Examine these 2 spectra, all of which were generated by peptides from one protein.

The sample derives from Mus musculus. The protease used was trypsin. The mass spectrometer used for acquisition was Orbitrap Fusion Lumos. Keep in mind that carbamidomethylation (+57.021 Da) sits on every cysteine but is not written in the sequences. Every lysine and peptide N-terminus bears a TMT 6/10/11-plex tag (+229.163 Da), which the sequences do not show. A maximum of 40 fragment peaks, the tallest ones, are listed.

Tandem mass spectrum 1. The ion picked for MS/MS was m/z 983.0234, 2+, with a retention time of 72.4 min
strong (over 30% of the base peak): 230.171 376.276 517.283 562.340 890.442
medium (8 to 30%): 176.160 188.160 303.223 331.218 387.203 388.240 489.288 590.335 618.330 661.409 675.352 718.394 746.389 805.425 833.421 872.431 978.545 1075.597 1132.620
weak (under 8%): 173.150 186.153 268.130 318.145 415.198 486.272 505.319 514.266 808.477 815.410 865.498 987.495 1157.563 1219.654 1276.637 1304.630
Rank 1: TGETGASGPP[Oxidation]GFVGEK
ID confidence: 0.90
Not ruled out: none found
Labelled peaks: 230.171 (whole tag); 562.340 (y3); 517.283 (b3); 890.442 (b8); 376.276 (y1); 675.352 (b5); 746.389 (b6); 833.421 (b7); 1075.597 (y8); 718.394 (a6); 489.288 (a3); 661.409 (y4); 978.545 (y7); 331.218 (b1); 618.330 (b4); 388.240 (b2); 805.425 (a7); 303.223 (a1); 872.431 (b8-H2O); 590.335 (a4); 1132.620 (y9); 505.319 (y2); 415.198 (PP[Oxidation]GF internal); 808.477 (y5); 815.410 (b7-H2O); 865.498 (y6); 1276.637 (a12); 987.495 (b9); 1219.654 (y10); 514.266 (PP[Oxidation]GFV internal); 1304.630 (b12); 1157.563 (b11); 318.145 (P[Oxidation]GF internal); 268.130 (GPP[Oxidation] internal)

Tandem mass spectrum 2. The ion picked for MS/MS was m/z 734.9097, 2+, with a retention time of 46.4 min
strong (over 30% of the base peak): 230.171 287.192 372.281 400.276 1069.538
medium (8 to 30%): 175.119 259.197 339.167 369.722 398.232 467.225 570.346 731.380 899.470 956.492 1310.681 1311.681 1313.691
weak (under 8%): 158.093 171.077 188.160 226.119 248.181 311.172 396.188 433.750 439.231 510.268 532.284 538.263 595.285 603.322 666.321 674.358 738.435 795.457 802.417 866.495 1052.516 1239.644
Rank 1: GIP[Oxidation]GPAGAAGATGAR
ID confidence: 0.90
Not ruled out: none found
Labelled peaks: 287.192 (b1); 1069.538 (y13); 372.281 (a2); 400.276 (b2); 230.171 (whole tag); 175.119 (y1); 259.197 (a1); 731.380 (y9); 570.346 (b4); 956.492 (y12); 467.225 (P[Oxidation]GPAGA internal); 339.167 (P[Oxidation]GPA internal); 899.470 (y11); 802.417 (y10); 396.188 (P[Oxidation]GPAG internal); 1052.516 (y13-NH3); 603.322 (y7); 532.284 (y6); 795.457 (b7); 866.495 (b8); 158.093 (y1-NH3); 226.119 (GPA internal); 171.077 (P[Oxidation]G internal); 674.358 (y8); 738.435 (b6)

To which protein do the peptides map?
Collagen alpha-2(I) chain (Col1a2, Q01149).

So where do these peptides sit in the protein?
GIPGPAGAAGATGAR (334-348), TGETGASGPPGFVGEK (837-852).

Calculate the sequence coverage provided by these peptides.
Sequence coverage: 31/1372 residues, 2%.